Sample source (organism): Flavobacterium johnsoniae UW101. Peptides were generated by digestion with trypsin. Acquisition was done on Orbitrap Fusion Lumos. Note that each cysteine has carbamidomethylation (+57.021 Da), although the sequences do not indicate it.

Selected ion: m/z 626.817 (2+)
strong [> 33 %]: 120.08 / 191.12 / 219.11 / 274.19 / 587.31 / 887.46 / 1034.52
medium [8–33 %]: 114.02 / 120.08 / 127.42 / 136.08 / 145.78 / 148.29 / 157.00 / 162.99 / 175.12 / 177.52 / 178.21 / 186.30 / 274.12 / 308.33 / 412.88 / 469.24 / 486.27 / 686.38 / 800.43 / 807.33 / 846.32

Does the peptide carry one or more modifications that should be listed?
No modification to report.

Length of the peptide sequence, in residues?
The peptide has 11 residues.

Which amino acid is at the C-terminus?
R, that is, arginine.

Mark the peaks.
y1 +R at 175.12, y2 +V at 274.19, y4 +PD at 486.27, y5 +T at 587.31, y6 +V at 686.38, y7 +N at 800.43, y8 +S at 887.46, y9 +F at 1034.52, b2 +FA at 219.11, y4-NH3 at 469.24, a2 at 191.12, immonium F at 120.08

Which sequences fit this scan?
FAFSNVTPDVR, 0.99

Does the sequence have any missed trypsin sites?
Zero missed sites.

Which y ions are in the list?
y1, y2, y4, y5, y6, y7, y8 and y9.

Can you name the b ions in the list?
b2.

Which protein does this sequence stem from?
Uncharacterized protein (Fjoh_0947, A5FLD1), residues 109 to 119.